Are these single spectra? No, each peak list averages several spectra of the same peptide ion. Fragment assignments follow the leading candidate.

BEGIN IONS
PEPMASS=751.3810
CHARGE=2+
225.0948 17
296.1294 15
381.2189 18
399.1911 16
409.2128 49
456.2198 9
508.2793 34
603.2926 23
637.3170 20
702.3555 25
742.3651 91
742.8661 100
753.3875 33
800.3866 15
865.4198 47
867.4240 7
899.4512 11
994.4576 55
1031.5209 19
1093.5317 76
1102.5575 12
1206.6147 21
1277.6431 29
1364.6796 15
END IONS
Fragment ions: y4 at 456.22; y5 at 603.29; y6 at 702.36; y7 at 865.42; y8 at 994.46; y9 at 1093.53; y10 at 1206.61; y11 at 1277.64; y12 at 1364.68; b2 at 225.09; b3 at 296.13; b4 at 409.21; b5 at 508.28; b6 at 637.32; b7 at 800.39; b8 at 899.45; a4 at 381.22; p-H2O++ at 742.37; p-NH3++ at 742.87
Sequence: HSAIVEYVFSGHR
Posterior probability: 99%
Close rivals: none
Modified residues: none; Chemical formula: C68H100N20O19; Calculated monoisotopic mass: 1500.7474 Da; Matched intensity: 89%; Backbone bonds with an ion: 9 of 12; Order taken from the database: S10-R13

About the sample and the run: The sample originates from Zea mays. The data were collected using CID fragmentation.